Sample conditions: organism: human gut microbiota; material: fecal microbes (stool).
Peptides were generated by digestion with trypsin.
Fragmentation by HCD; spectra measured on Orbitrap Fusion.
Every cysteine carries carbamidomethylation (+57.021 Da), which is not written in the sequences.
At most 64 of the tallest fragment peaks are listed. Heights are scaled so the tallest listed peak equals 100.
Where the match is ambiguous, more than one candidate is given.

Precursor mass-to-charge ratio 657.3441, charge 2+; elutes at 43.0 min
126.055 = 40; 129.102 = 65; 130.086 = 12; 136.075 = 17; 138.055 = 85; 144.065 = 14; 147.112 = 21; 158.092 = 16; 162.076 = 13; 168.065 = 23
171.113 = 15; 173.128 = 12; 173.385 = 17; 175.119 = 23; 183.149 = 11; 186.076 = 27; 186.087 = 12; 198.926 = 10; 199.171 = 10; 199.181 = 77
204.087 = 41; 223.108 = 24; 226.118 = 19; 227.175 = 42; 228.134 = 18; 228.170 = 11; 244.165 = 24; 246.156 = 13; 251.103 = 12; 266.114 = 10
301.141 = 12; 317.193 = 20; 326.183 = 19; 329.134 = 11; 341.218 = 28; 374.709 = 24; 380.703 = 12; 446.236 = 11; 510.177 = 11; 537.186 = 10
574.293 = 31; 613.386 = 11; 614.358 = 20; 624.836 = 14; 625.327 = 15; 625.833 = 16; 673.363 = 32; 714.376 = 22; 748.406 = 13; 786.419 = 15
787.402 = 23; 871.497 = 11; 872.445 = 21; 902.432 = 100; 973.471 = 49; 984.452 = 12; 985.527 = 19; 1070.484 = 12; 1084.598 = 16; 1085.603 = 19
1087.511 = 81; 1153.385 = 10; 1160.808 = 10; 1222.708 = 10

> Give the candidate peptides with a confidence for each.
ILNADNVQEAAR (confidence 99%)

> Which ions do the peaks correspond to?
y1	175.12
y2	246.16
y3	317.19
y4	446.24
y5	574.29
y6	673.36
y7	787.40
y8	902.43
y9	973.47
y10	1087.51
b2	227.18
b3	341.22
y1-NH3	158.09
y10-NH3	1070.48
a2	199.18
Likely interfering peptide: KVVISAPAGNDLK [z=2] - y1 147.11, b2 228.17, y7 714.38, y9 872.45, y10 985.53, y11 1084.60